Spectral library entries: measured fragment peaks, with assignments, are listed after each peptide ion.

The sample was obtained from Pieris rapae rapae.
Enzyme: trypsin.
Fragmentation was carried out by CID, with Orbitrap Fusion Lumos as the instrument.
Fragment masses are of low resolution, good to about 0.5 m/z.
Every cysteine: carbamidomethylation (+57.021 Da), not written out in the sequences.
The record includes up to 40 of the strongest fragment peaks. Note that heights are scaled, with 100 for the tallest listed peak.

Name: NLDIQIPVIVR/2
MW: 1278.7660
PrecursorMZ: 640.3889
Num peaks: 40
228.0 23 b2
343.1 27 b3
453.6 9
456.1 30 b4
506.0 8
517.9 15
550.2 9
559.0 10
566.5 9
567.1 10 b5-NH3
583.3 88 y5
584.3 37 y5 M+1
585.1 13
594.3 12
596.4 14
599.5 11
604.8 100
616.0 15
618.9 14
619.9 19
621.9 41
622.9 48
625.2 14
627.6 15
631.0 26
632.1 24
666.4 8
679.5 9
680.3 24 b6-NH3
696.4 31 y6
697.3 43 b6
698.2 18 b6 M+1
699.3 9
775.5 11
824.4 47 y7
825.5 32 y7 M+1
867.4 8
937.5 10 y8
1052.6 30 y9
1053.5 20 y9 M+1
Estimated confidence: 99%

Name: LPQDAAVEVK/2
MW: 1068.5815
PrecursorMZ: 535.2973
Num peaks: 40
246.1 9 y2
281.0 42
371.3 6
375.2 6 y3
415.0 5
421.1 15 y8-H2O++
421.9 10
430.2 8 y8++
446.1 5
454.0 6 b4
469.3 5
474.1 8 y4
475.2 7
477.9 6
478.8 100 y9++
479.7 7
483.2 5
485.9 6
486.8 5
488.2 5
489.9 5
499.8 15
501.1 43
503.0 43
512.1 6
514.8 7
516.1 8
516.9 36
518.0 52
519.0 39
523.4 4
524.6 29
525.6 28
526.4 20
527.1 15
598.8 6
680.5 5
824.4 6 b8
859.3 9 y8
956.3 5 y9
Estimated confidence: 99%

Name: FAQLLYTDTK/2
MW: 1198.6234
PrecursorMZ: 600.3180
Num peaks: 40
191.0 12 a2
219.0 10 b2
248.0 16 y2
347.1 36 b3
432.1 12 a4
460.2 35 b4
464.1 47 y4
482.3 29 y8-H2O++
491.4 53 y8++
560.0 14
563.1 19
564.0 15
565.0 30
573.3 74 b5
574.3 20 b5 M+1
577.3 13
578.4 15
582.1 45
583.0 42
584.1 13
588.3 20
590.5 42
591.4 68 precursor-H2O++
592.1 12
627.2 100 y5
628.2 28 y5 M+1
672.1 13
676.2 10
736.3 17 b6
740.3 64 y6
741.2 22 y6 M+1
785.9 11
794.4 13
807.1 30
839.3 15
853.4 53 y7
854.3 23 y7 M+1
981.3 27 y8
982.3 24
1053.3 12 b9
Estimated confidence: 99%